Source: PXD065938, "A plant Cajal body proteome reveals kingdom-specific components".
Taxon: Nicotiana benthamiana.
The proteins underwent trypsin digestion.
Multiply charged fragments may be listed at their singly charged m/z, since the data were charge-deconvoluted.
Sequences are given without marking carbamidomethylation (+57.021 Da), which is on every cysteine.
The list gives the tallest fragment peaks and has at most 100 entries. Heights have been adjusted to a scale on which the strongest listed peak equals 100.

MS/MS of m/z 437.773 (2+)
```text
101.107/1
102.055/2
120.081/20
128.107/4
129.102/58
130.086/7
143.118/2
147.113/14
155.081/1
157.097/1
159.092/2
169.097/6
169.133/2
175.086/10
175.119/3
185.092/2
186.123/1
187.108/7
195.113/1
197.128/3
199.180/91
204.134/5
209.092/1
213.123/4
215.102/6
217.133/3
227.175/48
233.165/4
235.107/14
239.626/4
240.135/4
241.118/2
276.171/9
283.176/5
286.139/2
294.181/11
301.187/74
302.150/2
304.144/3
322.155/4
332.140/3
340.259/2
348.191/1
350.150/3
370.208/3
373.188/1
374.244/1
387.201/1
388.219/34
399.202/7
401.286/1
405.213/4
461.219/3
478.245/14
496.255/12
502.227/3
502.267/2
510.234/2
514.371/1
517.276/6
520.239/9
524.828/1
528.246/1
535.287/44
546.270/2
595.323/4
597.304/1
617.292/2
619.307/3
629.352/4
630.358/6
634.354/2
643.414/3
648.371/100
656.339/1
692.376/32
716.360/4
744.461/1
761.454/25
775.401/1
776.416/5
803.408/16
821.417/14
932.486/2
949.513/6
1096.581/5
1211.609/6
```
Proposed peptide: LLIFSPGK, 60%; alternatively LLLFSPGK, 35%
These differ only by I and L, which have the same mass.
Matched peaks (top candidate): imm(K) = 101.107; imm(F) = 120.081; y1-H2O = 129.102; y1-NH3 = 130.086; y1 = 147.113; int. PG = 155.081; int. SP-CO = 157.097; int. SP = 185.092; y2-H2O = 186.123; y2-NH3 = 187.108; a2 = 199.180; y2 = 204.134; b2 = 227.175; int. FS = 235.107; y3-H2O = 283.176; y3 = 301.187; b3 = 340.259; int. IFS = 348.191; y4-H2O = 370.208; int. LIF = 374.244; y4 = 388.219; y5-H2O = 517.276; y5 = 535.287; y6-H2O = 630.358; y6 = 648.371; y7 = 761.454